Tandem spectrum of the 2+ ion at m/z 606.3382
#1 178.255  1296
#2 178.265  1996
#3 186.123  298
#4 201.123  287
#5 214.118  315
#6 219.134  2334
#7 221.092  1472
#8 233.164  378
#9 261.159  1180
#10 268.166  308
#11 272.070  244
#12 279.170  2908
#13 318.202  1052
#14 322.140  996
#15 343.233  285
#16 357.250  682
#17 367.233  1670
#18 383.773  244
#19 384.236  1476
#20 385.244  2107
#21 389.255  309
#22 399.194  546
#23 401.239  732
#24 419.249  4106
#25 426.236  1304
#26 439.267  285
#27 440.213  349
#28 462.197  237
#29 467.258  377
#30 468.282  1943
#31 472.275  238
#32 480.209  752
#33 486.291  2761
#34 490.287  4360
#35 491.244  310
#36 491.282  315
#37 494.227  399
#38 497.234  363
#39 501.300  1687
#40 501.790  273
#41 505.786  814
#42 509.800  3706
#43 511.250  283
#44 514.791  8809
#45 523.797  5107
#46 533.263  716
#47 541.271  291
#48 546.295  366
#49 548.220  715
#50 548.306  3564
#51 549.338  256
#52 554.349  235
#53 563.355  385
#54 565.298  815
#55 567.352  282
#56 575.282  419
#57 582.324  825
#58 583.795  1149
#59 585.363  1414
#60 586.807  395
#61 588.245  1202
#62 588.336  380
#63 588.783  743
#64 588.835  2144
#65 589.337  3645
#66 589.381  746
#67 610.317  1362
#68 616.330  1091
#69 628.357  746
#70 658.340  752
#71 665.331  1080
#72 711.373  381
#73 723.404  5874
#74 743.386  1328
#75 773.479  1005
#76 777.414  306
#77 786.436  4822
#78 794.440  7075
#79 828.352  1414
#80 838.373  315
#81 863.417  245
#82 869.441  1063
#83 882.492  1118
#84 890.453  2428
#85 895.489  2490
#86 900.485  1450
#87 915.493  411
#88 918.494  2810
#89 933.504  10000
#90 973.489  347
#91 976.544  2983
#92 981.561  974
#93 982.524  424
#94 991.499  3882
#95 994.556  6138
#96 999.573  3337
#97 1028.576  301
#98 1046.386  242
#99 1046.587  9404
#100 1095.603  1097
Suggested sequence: KTLGTDGLFLF 0.99
Mods: none
Chemical formula: C58H90N12O16
Theoretical neutral mass: 1210.6598 Da
Precursor error: +1.7 ppm
Explained intensity: 31%
Bond coverage: 7 of 10
Protein match: Selenoprotein N (SELENON, Q9NZV5)
Residues: 66-76
Precursor neutral mass: 1210.662 Da
Peak assignments:
mz,ion
261.159,y2-18
279.170,y2
343.233,b3
426.236,y3
467.258,b9^2
501.300,b5
514.791,b10-18^2
523.797,b10^2
588.336,a6
616.330,b6
711.373,y6
786.436,b8
869.441,y8
915.493,b9-18
933.504,b9
982.524,y9
1028.576,b10-18
1046.587,b10
Likely also present: NVPEGLLATVTV, charge 2, m/z 606.85; its peaks: b2 214.118, y2 219.134, y3 318.202, y4 419.249, b4 440.213, y5 490.287, b5 497.234, b6 610.317, b7 723.404, y8 773.479, b8 794.440, b9 895.489, b10 994.556, y10 999.573, b11 1095.603

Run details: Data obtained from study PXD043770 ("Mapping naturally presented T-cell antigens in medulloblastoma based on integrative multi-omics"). Species: Homo sapiens. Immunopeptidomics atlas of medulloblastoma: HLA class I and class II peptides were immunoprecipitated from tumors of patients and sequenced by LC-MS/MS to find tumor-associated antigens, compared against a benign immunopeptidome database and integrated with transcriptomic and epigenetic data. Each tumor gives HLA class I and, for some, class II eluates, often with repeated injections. Experimental condition: material: brain tumor tissue; clinical group: medulloblastoma; extract: HLA class I immunoprecipitation (W6/32). There was no protease digestion in this experiment. The fragmentation method was CID, and the measurements were made on Orbitrap Fusion Lumos.